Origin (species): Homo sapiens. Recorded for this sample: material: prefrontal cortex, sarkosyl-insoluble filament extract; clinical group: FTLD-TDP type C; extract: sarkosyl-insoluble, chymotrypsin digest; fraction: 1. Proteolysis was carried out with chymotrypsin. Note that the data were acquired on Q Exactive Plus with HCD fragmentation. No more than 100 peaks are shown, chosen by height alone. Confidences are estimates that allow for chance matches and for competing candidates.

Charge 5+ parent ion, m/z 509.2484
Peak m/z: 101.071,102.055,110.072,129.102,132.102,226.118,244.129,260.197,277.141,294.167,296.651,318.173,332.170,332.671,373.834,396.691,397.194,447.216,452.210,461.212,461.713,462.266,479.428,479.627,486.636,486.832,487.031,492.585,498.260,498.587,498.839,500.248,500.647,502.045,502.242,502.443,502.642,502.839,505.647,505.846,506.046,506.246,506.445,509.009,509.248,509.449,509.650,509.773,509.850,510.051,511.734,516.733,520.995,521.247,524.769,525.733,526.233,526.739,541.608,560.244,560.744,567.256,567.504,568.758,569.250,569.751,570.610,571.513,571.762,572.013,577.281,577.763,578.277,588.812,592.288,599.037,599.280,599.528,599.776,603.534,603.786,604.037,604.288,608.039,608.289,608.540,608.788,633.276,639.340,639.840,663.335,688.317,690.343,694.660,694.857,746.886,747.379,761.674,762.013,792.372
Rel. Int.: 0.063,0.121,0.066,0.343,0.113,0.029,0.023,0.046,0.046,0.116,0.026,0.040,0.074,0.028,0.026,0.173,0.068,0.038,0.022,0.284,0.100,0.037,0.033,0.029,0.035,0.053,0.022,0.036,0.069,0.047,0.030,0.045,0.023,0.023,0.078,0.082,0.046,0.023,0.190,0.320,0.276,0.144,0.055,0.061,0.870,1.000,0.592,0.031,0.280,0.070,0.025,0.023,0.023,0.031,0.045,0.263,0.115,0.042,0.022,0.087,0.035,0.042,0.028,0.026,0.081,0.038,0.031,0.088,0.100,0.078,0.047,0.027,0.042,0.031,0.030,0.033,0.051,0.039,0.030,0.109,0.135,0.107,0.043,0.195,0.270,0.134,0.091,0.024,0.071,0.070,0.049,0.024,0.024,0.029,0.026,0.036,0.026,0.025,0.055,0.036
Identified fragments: imm(Q) (101.071); imm(E) (102.055); imm(H) (110.072); y1 (132.102); internal DK (244.129); y2 (260.197); b2-NH3 (277.141); b2 (294.167); b6^2+ (296.651); b7^2+ (332.170); b7^2+ M+1 (332.671); b8^2+ (396.691); b8^2+ M+1 (397.194); b9-H2O^2+ (452.210); b9^2+ (461.212); b9^2+ M+1 (461.713); y13^3+ (498.260); internal KQQD (500.248); parent-H2O^5+ (505.647); parent-NH3^5+ (505.846); parent-NH3^5+ M+1 (506.046); parent-NH3^5+ M+2 (506.246); parent-NH3^5+ M+3 (506.445); parent^5+ (509.248); parent^5+ M+1 (509.449); parent^5+ M+2 (509.650); parent^5+ M+3 (509.850); b10-H2O^2+ (516.733); y9^2+ (524.769); b10^2+ (525.733); b10^2+ M+1 (526.233); b10^2+ M+2 (526.739); b11-H2O^2+ (560.244); b11-H2O^2+ M+1 (560.744); b11^2+ (569.250); b11^2+ M+1 (569.751); b16^3+ (570.610); y5 (577.281); y10^2+ (588.812); b6 (592.288); b12^2+ (633.276); y11^2+ (639.340); y11^2+ M+1 (639.840); b7 (663.335); y6-NH3 (688.317); y12-NH3^2+ (694.857); y13^2+ (746.886); b21^3+ (761.674); b21^3+ M+1 (762.013); b8 (792.372)
Shortlist:
* HRPGSGAEEESQTKSKQQDSDKL (confidence 99%)
Modified residues: none | Molecular formula: C102H168N34O42 | Backbone bonds with an ion: 14 of 22 | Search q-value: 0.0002 | Protein match: Guided entry of tail-anchored proteins factor CAMLG (CAMLG, P49069) | Protein positions: 51-73 | Observed mass: 2541.206 Da | Stretches of unproven order: H1-R2, P3-G6, S15-K16, D19-D21